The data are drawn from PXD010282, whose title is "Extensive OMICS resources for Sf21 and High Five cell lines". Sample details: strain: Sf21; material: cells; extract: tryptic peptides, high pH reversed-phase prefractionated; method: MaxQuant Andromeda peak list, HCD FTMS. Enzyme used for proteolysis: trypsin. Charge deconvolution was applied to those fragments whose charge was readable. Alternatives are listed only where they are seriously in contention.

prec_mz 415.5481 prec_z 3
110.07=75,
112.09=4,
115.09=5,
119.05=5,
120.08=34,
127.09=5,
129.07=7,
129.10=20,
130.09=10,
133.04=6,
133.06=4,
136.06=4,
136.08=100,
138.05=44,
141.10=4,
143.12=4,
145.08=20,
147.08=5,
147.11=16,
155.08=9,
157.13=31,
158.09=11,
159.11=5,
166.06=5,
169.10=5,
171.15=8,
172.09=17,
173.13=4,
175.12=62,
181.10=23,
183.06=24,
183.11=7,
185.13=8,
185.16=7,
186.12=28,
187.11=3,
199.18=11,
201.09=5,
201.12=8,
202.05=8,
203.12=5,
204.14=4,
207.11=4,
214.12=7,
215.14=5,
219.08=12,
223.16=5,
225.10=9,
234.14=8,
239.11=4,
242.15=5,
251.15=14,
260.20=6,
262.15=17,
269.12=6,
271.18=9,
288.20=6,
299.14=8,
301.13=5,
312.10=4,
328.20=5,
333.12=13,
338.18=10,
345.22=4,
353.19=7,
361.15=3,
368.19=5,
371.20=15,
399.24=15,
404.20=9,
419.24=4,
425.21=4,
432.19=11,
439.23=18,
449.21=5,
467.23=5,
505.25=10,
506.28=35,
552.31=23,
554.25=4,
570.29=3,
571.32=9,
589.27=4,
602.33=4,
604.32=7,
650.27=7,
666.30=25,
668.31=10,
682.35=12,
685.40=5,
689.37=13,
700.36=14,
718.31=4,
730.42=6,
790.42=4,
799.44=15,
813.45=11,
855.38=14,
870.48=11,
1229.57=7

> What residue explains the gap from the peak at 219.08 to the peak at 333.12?
The spacing comes out at 114.04. That corresponds to asparagine (N), residue mass 114.04.

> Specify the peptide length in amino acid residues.
It contains 11 residues.

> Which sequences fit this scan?
AM[Oxidation]NVIESLHSK
Posterior probability: 0.99
Also possible: -

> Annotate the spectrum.
110.07 (H immonium) | 129.10 (y1-H2O) | 130.09 (y1-NH3) | 147.11 (y1) | 155.08 (b2-CH4SO) | 219.08 (b2) | 234.14 (y2) | 269.12 (b3-CH4SO) | 333.12 (b3) | 353.19 (y3-H2O) | 368.19 (b4-CH4SO) | 371.20 (y3) | 404.20 (a4) | 432.19 (b4) | 571.32 (y5) | 682.35 (y6-H2O) | 700.36 (y6) | 813.45 (y7)

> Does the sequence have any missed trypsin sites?
No missed cleavages.

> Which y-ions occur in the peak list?
y1, y2, y3, y5, y6 and y7.